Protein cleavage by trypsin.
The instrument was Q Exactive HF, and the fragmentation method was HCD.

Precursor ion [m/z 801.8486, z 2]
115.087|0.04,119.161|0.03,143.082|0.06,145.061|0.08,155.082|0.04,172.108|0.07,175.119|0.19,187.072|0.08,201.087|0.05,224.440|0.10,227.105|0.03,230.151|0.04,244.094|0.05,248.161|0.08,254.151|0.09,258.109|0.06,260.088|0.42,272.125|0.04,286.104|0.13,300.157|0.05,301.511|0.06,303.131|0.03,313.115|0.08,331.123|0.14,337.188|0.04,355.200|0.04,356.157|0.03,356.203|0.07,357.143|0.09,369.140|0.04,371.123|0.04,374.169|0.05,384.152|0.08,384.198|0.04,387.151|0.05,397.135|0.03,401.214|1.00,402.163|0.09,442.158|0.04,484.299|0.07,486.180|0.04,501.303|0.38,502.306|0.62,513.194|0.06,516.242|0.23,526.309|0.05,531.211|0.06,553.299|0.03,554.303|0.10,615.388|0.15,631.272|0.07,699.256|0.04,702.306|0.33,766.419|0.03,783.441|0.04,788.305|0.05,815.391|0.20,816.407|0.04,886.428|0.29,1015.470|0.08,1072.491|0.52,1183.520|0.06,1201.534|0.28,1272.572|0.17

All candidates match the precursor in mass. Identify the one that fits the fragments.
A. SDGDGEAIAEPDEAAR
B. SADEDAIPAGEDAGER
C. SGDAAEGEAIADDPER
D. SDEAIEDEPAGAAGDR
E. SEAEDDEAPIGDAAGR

C
How many b and y ions does each candidate match? 2 for A, 2 for B, 17 for C, 1 for D and 1 for E.

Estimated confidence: 0.99
Labelled peaks:
m/z 115.087: int. AA-CO
m/z 143.082: int. AA
m/z 145.061: b2
m/z 175.119: y1
m/z 187.072: int. DA
m/z 201.087: int. AE
m/z 244.094: int. GDA
m/z 258.109: int. DAA
m/z 260.088: b3
m/z 272.125: int. AAE
m/z 300.157: int. IAD
m/z 303.131: a4
m/z 313.115: b4-H2O
m/z 331.123: b4
m/z 374.169: a5
m/z 384.152: b5-H2O
m/z 387.151: int. DAAE
m/z 401.214: y3
m/z 402.163: b5
m/z 513.194: b6-H2O
m/z 516.242: y4
m/z 531.211: b6
m/z 631.272: y5
m/z 699.256: b8-H2O
m/z 702.306: y6
m/z 788.305: b9
m/z 815.391: y7
m/z 886.428: y8
m/z 1015.470: y9
m/z 1072.491: y10
m/z 1183.520: y11-H2O
m/z 1201.534: y11
m/z 1272.572: y12